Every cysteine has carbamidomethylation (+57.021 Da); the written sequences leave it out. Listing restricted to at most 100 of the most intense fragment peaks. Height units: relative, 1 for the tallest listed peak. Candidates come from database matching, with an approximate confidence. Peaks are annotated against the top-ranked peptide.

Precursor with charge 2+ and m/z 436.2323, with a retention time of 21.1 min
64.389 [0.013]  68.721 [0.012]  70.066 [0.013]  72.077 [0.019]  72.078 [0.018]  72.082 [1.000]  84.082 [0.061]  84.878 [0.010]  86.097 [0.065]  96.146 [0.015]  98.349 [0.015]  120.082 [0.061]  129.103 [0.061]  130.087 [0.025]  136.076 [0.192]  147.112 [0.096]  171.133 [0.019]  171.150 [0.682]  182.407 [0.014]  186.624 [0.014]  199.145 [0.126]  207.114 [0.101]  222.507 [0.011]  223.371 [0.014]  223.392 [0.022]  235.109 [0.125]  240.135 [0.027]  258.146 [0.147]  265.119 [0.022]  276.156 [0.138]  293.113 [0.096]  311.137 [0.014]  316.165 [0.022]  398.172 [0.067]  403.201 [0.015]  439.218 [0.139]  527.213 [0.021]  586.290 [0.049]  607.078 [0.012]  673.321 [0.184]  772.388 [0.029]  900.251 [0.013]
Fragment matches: 147.112 [y1], 276.156 [y2], 439.218 [y3], 586.290 [y4], 673.321 [y5], 772.388 [y6], 199.145 [b2], 129.103 [y1-H2O], 130.087 [y1-NH3], 258.146 [y2-H2O], 171.150 [a2], 207.114 [internal SF-CO], 235.109 [internal SF], 265.119 [internal YE-CO], 293.113 [internal YE], 311.137 [internal FY], 398.172 [internal SFY], 527.213 [internal SFYE], 72.082 [immonium V], 84.082 [immonium K-NH3], 120.082 [immonium F], 136.076 [immonium Y]
ID: VVSFYEK
How sure: 0.99
Molecular formula: C42H62N8O12 | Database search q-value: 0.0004 | From protein: Uncharacterized protein (SMACR_07181, A0A8S8ZLZ4) | Taxon: Sordaria macrospora | Precursor neutral mass: 870.450 Da | Order taken from the database: none

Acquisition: The analysed material came from Sordaria macrospora. Sample conditions: genotype: wild type; medium: SWG medium. Cleaved with trypsin. MS instrument: Q Exactive HF | fragmentation: HCD.